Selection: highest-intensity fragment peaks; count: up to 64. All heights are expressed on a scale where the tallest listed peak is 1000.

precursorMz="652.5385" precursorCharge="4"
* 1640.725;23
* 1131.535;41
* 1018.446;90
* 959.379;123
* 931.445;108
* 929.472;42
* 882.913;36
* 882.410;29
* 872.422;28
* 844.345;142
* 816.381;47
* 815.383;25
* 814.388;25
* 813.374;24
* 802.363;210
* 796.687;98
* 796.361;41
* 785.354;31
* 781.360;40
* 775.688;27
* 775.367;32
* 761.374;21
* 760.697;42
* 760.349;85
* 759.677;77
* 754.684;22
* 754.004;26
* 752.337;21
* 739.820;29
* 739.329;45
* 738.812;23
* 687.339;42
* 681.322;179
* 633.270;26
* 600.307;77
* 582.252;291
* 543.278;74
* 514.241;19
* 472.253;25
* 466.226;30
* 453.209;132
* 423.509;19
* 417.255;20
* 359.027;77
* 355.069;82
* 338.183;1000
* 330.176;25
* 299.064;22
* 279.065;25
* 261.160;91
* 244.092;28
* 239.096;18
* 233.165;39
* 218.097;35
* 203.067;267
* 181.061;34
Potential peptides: {"SDQSRLDSELKNM(ox)QDM(diox)VEDYR": "probable, 90%"}
Elemental formula: C103H167N31O44S2
Calculated mass: 2606.1225 Da
Bond coverage: 12 of 20
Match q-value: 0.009
From protein: Keratin, type II cytoskeletal 1 (KRT1, P04264)
Protein's organism: Homo sapiens
Residues whose order the peaks leave open: S1-D2, S4-L6, S8-E9, K11-Q14, Y20-R21
What each peak is:
* 1640.725;23 ?
* 1131.535;41 b10
* 1018.446;90 b9
* 959.379;123 y7
* 931.445;108 ?
* 929.472;42 ?
* 882.913;36 b15(2+) iso1
* 882.410;29 b15(2+)
* 872.422;28 ?
* 844.345;142 y6
* 816.381;47 b14-NH3(2+)
* 815.383;25 ?
* 814.388;25 ?
* 813.374;24 ?
* 802.363;210 b7
* 796.687;98 ?
* 796.361;41 ?
* 785.354;31 b7-NH3
* 781.360;40 ?
* 775.688;27 ?
* 775.367;32 ?
* 761.374;21 ?
* 760.697;42 ?
* 760.349;85 ?
* 759.677;77 y18(3+)
* 754.684;22 ?
* 754.004;26 ?
* 752.337;21 b13-NH3(2+)
* 739.820;29 ?
* 739.329;45 ?
* 738.812;23 y11(2+)
* 687.339;42 b6
* 681.322;179 y5
* 633.270;26 ?
* 600.307;77 ?
* 582.252;291 y4
* 543.278;74 ?
* 514.241;19 ?
* 472.253;25 int SRLD
* 466.226;30 ?
* 453.209;132 y3
* 423.509;19 ?
* 417.255;20 ?
* 359.027;77 ?
* 355.069;82 ?
* 338.183;1000 y2
* 330.176;25 ?
* 299.064;22 ?
* 279.065;25 int DM(diox)
* 261.160;91 ?
* 244.092;28 int DQ
* 239.096;18 ?
* 233.165;39 ?
* 218.097;35 ?
* 203.067;267 b2
* 181.061;34 ?

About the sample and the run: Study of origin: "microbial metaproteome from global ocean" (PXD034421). In terms of species, the sample is from Escherichia coli. Digestion was done with trypsin. Mass spectrometer used: Q Exactive.